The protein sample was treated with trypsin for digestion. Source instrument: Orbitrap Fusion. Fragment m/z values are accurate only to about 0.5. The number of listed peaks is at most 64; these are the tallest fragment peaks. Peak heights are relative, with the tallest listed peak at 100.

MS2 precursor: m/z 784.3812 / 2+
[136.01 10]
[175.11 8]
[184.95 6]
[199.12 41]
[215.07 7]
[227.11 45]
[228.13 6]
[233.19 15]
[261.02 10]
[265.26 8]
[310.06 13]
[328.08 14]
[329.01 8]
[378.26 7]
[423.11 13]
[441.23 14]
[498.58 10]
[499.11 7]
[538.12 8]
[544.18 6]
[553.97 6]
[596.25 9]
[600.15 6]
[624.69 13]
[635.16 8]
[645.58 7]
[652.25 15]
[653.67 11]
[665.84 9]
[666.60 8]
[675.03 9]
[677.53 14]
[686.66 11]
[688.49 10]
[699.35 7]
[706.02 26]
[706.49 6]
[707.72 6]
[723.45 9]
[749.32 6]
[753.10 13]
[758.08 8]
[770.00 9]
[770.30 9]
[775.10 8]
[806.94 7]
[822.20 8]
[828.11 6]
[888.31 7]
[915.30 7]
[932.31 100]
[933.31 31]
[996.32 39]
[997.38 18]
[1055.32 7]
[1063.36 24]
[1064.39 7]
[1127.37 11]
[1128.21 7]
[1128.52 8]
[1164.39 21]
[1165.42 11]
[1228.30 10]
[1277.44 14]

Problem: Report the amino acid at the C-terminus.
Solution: Arginine, written R.

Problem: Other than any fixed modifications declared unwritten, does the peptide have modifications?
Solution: Reportable modification: yes; oxidation on M11.

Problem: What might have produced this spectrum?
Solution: LILTMPETMSM[Oxidation]ER - 0.85 or LILTMPETM[Oxidation]SMER - 0.15
Same sequence; the site is what is uncertain.

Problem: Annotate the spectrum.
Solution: 175.11 [y1], 199.12 [a2], 227.11 [b2], 423.11 [b4-H2O], 441.23 [b4], 498.58 [y8²⁺], 538.12 [y4], 544.18 [a5], 652.25 [y5-NH3], 770.30 [y6], 996.32 [y8], 997.38 [y8 M+1], 1127.37 [y9], 1128.21 [y9 M+1], 1228.30 [y10]

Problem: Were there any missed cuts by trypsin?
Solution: Missed cleavages: none.